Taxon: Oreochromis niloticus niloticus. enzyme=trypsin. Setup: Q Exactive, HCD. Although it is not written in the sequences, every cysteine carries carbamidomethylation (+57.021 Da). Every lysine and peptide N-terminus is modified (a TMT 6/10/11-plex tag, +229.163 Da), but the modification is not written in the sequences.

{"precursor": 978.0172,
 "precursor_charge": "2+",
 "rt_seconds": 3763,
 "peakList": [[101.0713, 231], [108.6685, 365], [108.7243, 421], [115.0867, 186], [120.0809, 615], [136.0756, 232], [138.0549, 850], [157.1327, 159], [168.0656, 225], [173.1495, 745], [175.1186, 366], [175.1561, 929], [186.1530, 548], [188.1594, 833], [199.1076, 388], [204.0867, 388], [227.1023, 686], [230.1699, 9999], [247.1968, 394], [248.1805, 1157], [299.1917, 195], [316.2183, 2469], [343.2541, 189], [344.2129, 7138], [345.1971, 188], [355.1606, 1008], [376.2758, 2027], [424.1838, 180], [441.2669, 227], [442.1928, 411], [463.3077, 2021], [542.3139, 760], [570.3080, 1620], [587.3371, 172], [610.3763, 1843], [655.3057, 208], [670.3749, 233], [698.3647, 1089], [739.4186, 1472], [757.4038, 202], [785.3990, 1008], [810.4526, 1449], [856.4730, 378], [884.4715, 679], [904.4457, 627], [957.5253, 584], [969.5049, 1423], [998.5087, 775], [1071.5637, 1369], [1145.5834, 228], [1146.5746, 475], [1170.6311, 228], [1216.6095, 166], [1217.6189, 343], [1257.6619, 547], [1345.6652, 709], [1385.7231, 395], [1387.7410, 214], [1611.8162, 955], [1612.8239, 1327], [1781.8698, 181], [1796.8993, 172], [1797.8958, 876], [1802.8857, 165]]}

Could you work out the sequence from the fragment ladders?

Taking the precursor at m/z 978.0172 with its charge of 2+, we get a neutral mass of 1954.020 Da.

y-ion series, C-terminus onward, starting at 19.018 (water plus a proton):
y1 376.2758: +357.2580 = K(+229.16)
y2 463.3077: +87.0319 = S
y3 610.3763: +147.0686 = F
y4 739.4186: +129.0423 = E
y5 810.4526: +71.0340 = A
y6 957.5253: +147.0727 = F
y7 1071.5637: +114.0384 = N
y8 1170.6311: +99.0674 = V
y9 1257.6619: +87.0308 = S
y10 1385.7231: +128.0612 = Q
y12 1611.8162: +226.0931 = a mass that would fit E + P
Last y -> MH+ (whole peptide): 343.21 = N with the terminal +229.16

b ladder (N-terminus first), start = proton (1.007):
b1 344.2129: +343.2056 = N with the terminal +229.16
b2 441.2669: +97.0540 = P
b3 570.3080: +129.0411 = E
b4 698.3647: +128.0567 = Q
b5 785.3990: +87.0343 = S
b6 884.4715: +99.0725 = V
b7 998.5087: +114.0372 = N
b8 1145.5834: +147.0747 = F
b9 1216.6095: +71.0261 = A
b10 1345.6652: +129.0557 = E
Going from the last b ion to the whole peptide (MH+ minus water): 591.35 = a gap, not read here

Matched peptide: NPEQSVNFAEFSK. Calculated mass: 1954.020 Da.

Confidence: firm, 99%
Fragment assignments: y1 376.2758, y2 463.3077, y3 610.3763, y4 739.4186, y5 810.4526, y6 957.5253, y7 1071.5637, y8 1170.6311, y9 1257.6619, y10 1385.7231, y12 1611.8162, b1 344.2129, b2 441.2669, b3 570.3080, b4 698.3647, b5 785.3990, b6 884.4715, b7 998.5087, b8 1145.5834, b9 1216.6095, b10 1345.6652, a1 316.2183, a3 542.3139, a4 670.3749, a5 757.4038, a6 856.4730, precursor-NH3^2 969.5049, PE-CO internal 199.1076, PE internal 227.1023, PEQ internal 355.1606, PEQS internal 442.1928, PEQSVN internal 655.3057, immonium Q 101.0713, immonium F 120.0809, whole tag 230.1699, y12 M+1 1612.8239